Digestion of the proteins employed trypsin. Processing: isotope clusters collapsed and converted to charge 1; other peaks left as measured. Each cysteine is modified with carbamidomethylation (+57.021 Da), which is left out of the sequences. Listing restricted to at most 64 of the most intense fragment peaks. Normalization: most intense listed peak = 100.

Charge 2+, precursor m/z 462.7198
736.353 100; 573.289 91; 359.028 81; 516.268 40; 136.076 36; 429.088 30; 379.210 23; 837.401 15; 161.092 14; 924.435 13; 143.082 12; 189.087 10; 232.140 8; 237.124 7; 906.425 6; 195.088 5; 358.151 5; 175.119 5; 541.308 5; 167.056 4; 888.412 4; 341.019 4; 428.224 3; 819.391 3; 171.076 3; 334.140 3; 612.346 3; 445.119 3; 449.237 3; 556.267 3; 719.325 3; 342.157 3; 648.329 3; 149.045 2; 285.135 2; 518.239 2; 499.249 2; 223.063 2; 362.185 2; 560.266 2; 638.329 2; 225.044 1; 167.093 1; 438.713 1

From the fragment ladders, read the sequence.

A neutral mass of 923.425 Da follows from the precursor at m/z 462.7198 with charge 2+.

Series: y; read from: C-terminus; start: water plus a proton (19.018):
y1 175.119: +156.101 = R
y2 232.140: +57.021 = G
y3 379.210: +147.070 = F
y4 516.268: +137.058 = H
y5 573.289: +57.021 = G
y6 736.353: +163.064 = Y
y7 837.401: +101.048 = T
Interval from the last y ion to the full peptide (MH+): 87.03 = S

So the match is STYGHFGR, and its mass works out to 923.425 Da.

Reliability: very high
Assigned peaks: 736.353 = y6 | 573.289 = y5 | 516.268 = y4 | 136.076 = imm Y | 379.210 = y3 | 837.401 = y7 | 161.092 = a2 | 924.435 = prec | 189.087 = b2 | 232.140 = y2 | 195.088 = int(GH) | 358.151 = int(YGH) | 175.119 = y1 | 819.391 = y7-H2O | 171.076 = b2-H2O | 334.140 = b3-H2O | 556.267 = y5-NH3 | 719.325 = y6-NH3 | 342.157 = int(GHF) | 285.135 = int(HF) | 362.185 = y3-NH3 | 167.093 = int(GH-CO)